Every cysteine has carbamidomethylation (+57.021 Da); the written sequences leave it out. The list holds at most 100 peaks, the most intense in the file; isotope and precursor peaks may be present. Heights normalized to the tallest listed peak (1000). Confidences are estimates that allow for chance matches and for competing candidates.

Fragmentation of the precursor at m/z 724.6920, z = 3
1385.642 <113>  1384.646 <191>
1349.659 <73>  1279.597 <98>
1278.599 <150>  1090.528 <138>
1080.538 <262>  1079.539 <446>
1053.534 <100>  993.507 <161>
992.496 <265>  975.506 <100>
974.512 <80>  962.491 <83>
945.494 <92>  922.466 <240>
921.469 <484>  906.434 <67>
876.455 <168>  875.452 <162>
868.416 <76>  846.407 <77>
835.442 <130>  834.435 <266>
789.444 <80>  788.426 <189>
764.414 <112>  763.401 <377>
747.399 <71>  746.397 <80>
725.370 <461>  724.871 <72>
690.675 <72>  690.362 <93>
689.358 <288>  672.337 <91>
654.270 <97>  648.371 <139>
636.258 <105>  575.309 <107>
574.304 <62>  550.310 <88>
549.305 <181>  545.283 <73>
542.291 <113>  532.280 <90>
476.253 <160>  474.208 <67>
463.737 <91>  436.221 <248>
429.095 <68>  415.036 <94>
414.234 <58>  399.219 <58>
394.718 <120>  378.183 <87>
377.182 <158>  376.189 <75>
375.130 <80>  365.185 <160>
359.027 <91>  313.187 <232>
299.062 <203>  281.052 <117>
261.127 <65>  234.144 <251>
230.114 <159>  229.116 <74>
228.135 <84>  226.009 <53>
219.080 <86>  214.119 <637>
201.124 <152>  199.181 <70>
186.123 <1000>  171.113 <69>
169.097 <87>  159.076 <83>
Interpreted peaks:
a2+ 186.123
b2+ 214.119
y9+ 921.469
y11+ 1079.539
y7+ 763.401
b6+ 689.358
y8+ 834.435
y10+ 992.496
y11+ isotope 1080.538
y2+ 234.144
y4+ 436.221
y9+ isotope 922.466
b3+ 313.187
y14+ 1384.646
b7+ 788.426
y5+ 549.305
b8+ isotope 876.455
b8+ 875.452
y10+ isotope 993.507
y3+ 365.185
int(VTQF) 476.253
int(TQ) 230.114
int(TQF) 377.182
int(VT) 201.124
y6+ 648.371
y8+ isotope 835.442
b5+ 542.291
y14+ isotope 1385.642
b6+ isotope 690.362
b6-NH3+ 672.337
y5-NH3+ 532.280
y5+ isotope 550.310
int(TQF) isotope 378.183
int(SM) 219.080
b9+ 962.491
int(SA) 159.076
b4+ 414.234
Top candidate: NVVTQFVSSMSASADVLAMSK (99%)
Mods: none | Calculated mass: 2171.0602 Da | Error: -2.8 ppm | Share of listed intensity explained: 67% | Cleavages seen: 18 of 20 | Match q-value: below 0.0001 | Protein: Cytochrome b-c1 complex subunit Rieske, mitochondrial (LOC100759002, A0A8C2LKR8) | Organism: Cricetulus griseus | Neutral mass: 2171.054 Da | Residues whose order the peaks leave open: N1-V2, S20-K21

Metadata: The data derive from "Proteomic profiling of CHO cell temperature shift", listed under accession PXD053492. The sample is from Cricetulus griseus. Experimental condition: strain: CHO-K1 (monoclonal antibody producing); material: cells; medium: SFM-II; treatment: temperature shift to 31 °C. The proteins underwent trypsin digestion. The peptide ions were fragmented by HCD; the mass spectrometer was Orbitrap Eclipse.